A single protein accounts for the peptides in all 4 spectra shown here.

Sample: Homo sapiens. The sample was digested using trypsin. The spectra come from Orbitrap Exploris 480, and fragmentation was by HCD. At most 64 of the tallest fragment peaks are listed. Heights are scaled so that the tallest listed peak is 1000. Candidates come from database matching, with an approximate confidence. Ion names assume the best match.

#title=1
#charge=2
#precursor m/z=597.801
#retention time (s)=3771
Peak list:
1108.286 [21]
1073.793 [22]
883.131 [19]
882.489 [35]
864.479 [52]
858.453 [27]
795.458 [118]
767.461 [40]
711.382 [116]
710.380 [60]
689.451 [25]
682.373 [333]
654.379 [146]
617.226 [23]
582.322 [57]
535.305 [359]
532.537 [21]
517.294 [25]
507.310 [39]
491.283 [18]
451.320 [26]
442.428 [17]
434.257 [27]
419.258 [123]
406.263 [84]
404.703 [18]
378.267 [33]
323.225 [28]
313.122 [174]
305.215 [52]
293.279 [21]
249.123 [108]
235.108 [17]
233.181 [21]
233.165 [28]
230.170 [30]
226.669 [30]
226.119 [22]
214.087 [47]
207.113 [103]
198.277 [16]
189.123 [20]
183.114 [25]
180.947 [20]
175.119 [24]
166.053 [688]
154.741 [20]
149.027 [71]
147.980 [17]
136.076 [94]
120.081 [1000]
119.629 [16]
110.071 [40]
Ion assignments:
| m/z | ion |
|---|---|
| 120.081 | immonium F |
| 166.053 | y(1) |
| 207.113 | int(SF-CO) |
| 235.108 | int(SF) |
| 249.123 | y(2)-CH4SO |
| 305.215 | intact tag |
| 313.122 | y(2) |
| 378.267 | a(1) |
| 406.263 | b(1) |
| 507.310 | a(2) |
| 517.294 | b(2)-H2O |
| 535.305 | b(2) |
| 654.379 | a(3) |
| 682.373 | b(3) |
| 767.461 | a(4) |
| 795.458 | b(4) |
| 864.479 | b(5)-H2O |
| 882.489 | b(5) |
Putative peptide: (tmtpro)-TEFLSFM(ox), high, 99%

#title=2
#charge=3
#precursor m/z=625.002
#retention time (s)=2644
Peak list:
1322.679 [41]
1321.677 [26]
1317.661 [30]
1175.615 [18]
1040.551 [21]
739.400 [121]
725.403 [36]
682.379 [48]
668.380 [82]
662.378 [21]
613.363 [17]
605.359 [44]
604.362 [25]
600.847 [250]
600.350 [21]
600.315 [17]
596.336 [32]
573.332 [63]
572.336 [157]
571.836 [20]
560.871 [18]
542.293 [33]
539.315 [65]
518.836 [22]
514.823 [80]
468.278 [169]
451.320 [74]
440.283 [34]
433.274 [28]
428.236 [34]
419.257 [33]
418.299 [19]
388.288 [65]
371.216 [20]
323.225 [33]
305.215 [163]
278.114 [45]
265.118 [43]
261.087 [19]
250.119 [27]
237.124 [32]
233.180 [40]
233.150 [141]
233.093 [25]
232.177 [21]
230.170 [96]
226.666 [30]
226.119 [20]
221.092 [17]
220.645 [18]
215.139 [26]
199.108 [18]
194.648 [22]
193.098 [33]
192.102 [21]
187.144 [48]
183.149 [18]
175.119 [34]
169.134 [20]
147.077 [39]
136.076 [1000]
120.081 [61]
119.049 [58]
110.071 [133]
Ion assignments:
| m/z | ion |
|---|---|
| 136.076 | immonium Y |
| 193.098 | int(GY-CO) |
| 215.139 | y(2)-H2O |
| 221.092 | int(GY) |
| 233.150 | y(2) |
| 237.124 | int(YT-CO) |
| 250.119 | int(YN-CO) |
| 265.118 | int(YT) |
| 278.114 | int(YN) |
| 305.215 | intact tag |
| 440.283 | a(1) |
| 468.278 | b(1) |
| 514.823 | b(4)^2+ |
| 539.315 | b(2) |
| 572.336 | b(5)^2+ |
| 596.336 | b(3) |
| 600.847 | b(6)^2+ |
| 605.359 | int(GK(tmtpro)D) |
| 662.378 | int(GK(tmtpro)DG) |
| 682.379 | b(7)^2+ |
| 739.400 | b(8)^2+ |
| 1317.661 | y(9)-NH3 |
Putative peptide: (tmtpro)-YAGK(tmtpro)DGYNYTL, high, 99%

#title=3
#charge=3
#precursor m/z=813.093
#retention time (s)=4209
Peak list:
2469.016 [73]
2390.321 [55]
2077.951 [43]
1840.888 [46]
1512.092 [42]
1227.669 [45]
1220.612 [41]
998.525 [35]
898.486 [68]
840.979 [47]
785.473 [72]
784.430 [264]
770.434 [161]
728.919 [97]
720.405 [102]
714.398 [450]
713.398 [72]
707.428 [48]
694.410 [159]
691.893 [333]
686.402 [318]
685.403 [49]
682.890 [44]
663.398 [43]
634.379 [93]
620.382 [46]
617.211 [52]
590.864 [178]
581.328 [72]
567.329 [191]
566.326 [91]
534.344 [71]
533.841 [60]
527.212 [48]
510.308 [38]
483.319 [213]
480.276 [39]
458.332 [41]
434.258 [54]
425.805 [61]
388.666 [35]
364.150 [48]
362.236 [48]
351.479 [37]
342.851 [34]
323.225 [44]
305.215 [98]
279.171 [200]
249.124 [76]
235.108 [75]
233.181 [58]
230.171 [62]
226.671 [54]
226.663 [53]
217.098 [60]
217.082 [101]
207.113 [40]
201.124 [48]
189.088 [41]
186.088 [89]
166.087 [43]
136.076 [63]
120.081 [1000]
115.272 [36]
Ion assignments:
| m/z | ion |
|---|---|
| 120.081 | immonium F |
| 186.088 | int(GQ) |
| 189.088 | int(DT-CO) |
| 207.113 | int(FS-CO) |
| 217.082 | int(DT) |
| 217.098 | int(FS-H2O) |
| 235.108 | int(FS) |
| 279.171 | y(2) |
| 305.215 | intact tag |
| 364.150 | int(FSE) |
| 425.805 | b(2)^2+ |
| 483.319 | b(3)^2+ |
| 533.841 | b(4)^2+ |
| 534.344 | b(4)^2+ isotope |
| 590.864 | b(5)^2+ |
| 634.379 | b(6)^2+ |
| 682.890 | b(7)-H2O^2+ |
| 691.893 | b(7)^2+ |
| 720.405 | b(8)^2+ |
| 784.430 | b(9)^2+ |
| 840.979 | b(10)^2+ |
| 898.486 | b(11)^2+ |
Putative peptide: (tmtpro)-K(tmtpro)LDTNSDGQLDFSEFL, high, 99%

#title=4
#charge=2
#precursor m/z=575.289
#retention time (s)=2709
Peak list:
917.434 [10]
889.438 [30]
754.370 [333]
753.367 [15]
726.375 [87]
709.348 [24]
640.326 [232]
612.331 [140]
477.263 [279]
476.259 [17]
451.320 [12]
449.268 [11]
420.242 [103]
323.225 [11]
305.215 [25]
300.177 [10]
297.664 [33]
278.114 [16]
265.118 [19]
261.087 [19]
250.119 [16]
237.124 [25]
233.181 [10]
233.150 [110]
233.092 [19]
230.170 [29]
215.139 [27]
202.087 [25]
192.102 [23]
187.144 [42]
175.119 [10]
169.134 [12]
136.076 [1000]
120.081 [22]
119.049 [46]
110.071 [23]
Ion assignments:
| m/z | ion |
|---|---|
| 136.076 | immonium Y |
| 215.139 | y(2)-H2O |
| 233.150 | y(2) |
| 237.124 | int(YT-CO) |
| 250.119 | int(YN-CO) |
| 265.118 | int(YT) |
| 278.114 | int(YN) |
| 305.215 | intact tag |
| 420.242 | b(1) |
| 449.268 | a(2) |
| 477.263 | b(2) |
| 612.331 | a(3) |
| 640.326 | b(3) |
| 726.375 | a(4) |
| 754.370 | b(4) |
| 889.438 | a(5) |
| 917.434 | b(5) |
Putative peptide: (tmtpro)-DGYNYTL, fairly high, 90%

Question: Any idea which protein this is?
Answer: Protein S100-A11 (S100A11, P31949).

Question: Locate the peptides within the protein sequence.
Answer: YAGKDGYNYTL (24-34), DGYNYTL (28-34), TEFLSFM (37-43), KLDTNSDGQLDFSEFL (66-81).

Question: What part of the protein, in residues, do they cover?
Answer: 34 of 105 residues, which is 32%.